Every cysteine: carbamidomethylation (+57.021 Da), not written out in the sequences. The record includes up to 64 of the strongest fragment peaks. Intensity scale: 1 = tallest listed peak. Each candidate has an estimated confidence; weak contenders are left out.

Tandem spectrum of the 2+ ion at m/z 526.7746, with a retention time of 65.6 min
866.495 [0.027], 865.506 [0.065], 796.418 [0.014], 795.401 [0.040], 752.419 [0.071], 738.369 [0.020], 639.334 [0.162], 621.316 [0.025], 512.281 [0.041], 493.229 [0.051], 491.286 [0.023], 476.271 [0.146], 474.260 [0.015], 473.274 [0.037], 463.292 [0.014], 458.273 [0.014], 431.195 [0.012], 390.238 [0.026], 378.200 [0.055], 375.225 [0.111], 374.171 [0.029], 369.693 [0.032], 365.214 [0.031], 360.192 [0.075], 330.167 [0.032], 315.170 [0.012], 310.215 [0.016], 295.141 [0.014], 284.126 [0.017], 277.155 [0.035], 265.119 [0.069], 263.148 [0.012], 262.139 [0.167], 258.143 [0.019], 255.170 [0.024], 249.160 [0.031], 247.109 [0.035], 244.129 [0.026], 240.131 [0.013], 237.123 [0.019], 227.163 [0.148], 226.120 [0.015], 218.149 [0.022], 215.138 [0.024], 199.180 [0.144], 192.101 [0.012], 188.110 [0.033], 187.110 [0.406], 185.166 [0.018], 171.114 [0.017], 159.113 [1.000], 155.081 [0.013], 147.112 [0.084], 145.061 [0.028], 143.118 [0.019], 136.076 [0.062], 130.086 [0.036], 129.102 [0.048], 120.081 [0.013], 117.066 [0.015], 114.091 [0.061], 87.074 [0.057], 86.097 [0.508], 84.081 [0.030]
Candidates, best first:
1) SGLGPEFFAK (near certain, 99%)
Mods: none | Elemental formula: C50H73N11O14 | Calculated monoisotopic mass: 1051.5338 Da | Error: +0.8 ppm | Bonds covered: 7 of 9 | Residues whose order the peaks leave open: S1-G2, P5-E6
Explained peaks:
* 147.112 = y1
* 218.149 = y2
* 365.214 = y3
* 512.281 = y4
* 738.369 = y6
* 369.693 = y6++
* 795.401 = y7
* 145.061 = b2
* 258.143 = b3
* 315.170 = b4
* 129.102 = y1-H2O
* 130.086 = y1-NH3
* 474.260 = y9-H2O++
* 240.131 = b3-H2O
* 117.066 = a2
* 374.171 = internal-PEF
* 84.081 = Imm-K-NH3
* 86.097 = Imm-L/I
* 120.081 = Imm-F
Another precursor seems to contribute: SVLLYTLDK/2 at m/z 526.31, with y2 262.139, y3 375.225, y4 476.271, y5 639.334, y6 752.419

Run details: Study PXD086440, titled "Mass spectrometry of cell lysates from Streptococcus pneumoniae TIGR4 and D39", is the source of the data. Species listed for the study: Streptococcus pneumoniae TIGR4 and Streptococcus pneumoniae D39. Recorded for this sample: strain: TIGR4; genotype: wild type; material: cell lysate; extract: size-exclusion fractions 4-5, >10 kDa, SDS-PAGE band. For digestion, trypsin was used. Analysis was carried out on Q Exactive HF.